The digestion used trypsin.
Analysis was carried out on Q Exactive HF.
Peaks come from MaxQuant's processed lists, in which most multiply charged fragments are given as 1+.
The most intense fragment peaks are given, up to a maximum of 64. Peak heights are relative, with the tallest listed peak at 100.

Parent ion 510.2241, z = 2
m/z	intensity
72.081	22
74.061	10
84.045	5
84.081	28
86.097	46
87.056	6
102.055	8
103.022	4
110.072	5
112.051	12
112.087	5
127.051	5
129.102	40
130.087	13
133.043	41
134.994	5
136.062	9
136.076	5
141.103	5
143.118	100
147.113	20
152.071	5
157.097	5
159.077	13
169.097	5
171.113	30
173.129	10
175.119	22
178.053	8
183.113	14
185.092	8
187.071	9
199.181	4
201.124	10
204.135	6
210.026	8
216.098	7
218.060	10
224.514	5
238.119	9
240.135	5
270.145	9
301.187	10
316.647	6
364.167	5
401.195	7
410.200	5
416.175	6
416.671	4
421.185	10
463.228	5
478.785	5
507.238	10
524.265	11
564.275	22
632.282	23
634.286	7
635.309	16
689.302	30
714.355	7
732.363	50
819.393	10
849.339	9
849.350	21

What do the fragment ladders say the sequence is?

Precursor record: m/z 510.2241 | charge 2+ | neutral mass 1018.434 Da.

y ions, from the C-terminus, starting at water plus a proton (19.018):
y1 147.113: +128.095 = K
y2 204.135: +57.022 = G
y3 364.167: +160.032 = C(+57.02)
y4 421.185: +57.018 = G
y6 632.282: +211.097 = a gap consistent with N + P
y7 689.302: +57.020 = G
y8 849.339: +160.037 = C(+57.02)
Last y -> MH+ (whole peptide): 170.10 = a gap consistent with A + V, or G + L/I

Together the steps give (170.10 Da)C[Carbamidomethyl]G(211.097 Da)GC[Carbamidomethyl]GK, with each open stretch written as its mass.

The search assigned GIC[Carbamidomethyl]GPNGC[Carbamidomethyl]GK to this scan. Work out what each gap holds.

GI weighs 170.106, for the gap of 170.10.
PN weighs 211.096, for the gap of 211.097.
Calculated mass 1018.432 Da; observed 1018.434 Da.

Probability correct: 99%
What each peak is: a2 = 143.118, imm L/I = 86.097, imm C(cam) = 133.043, y1-H2O = 129.102, y7 = 689.302, b2 = 171.113, imm K-NH3 = 84.081, y6 = 632.282, y1 = 147.113, y1-NH3 = 130.087, y4 = 421.185, y8 = 849.339, y2 = 204.135, imm N = 87.056, y6^2+ = 316.647, y3 = 364.167